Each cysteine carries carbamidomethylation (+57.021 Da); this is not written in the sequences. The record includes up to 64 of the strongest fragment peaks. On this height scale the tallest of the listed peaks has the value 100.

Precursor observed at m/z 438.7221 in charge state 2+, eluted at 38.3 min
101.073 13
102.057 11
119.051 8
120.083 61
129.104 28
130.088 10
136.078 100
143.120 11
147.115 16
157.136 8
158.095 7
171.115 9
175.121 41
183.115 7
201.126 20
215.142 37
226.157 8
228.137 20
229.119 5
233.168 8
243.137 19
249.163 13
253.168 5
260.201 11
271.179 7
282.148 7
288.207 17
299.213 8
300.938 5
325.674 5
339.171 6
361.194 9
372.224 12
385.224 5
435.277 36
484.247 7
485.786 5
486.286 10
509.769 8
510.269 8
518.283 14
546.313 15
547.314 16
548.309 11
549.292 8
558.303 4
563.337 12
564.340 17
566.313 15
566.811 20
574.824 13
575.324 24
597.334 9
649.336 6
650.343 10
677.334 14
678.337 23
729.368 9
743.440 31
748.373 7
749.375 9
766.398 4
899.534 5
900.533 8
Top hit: FGNTYFK - fairly high
Calculated monoisotopic mass: 875.4178 Da
Precursor mass error: +13.6 ppm
Bonds covered: 3 of 6
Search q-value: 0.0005
Fragment assignments:
m/z 147.115: y1
m/z 558.303: y4
m/z 729.368: y6
m/z 130.088: y1-NH3
m/z 120.083: immonium F
m/z 136.078: immonium Y

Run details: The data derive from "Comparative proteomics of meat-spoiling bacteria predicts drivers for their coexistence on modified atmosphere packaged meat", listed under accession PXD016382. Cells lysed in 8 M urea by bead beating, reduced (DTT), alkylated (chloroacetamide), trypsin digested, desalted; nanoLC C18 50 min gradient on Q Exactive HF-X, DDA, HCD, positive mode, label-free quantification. Conditions of this sample: material: bacterial cells; medium: meat simulation medium; time: exponential growth phase. The protease used was trypsin. Spectra from Q Exactive HF-X, fragmentation method HCD.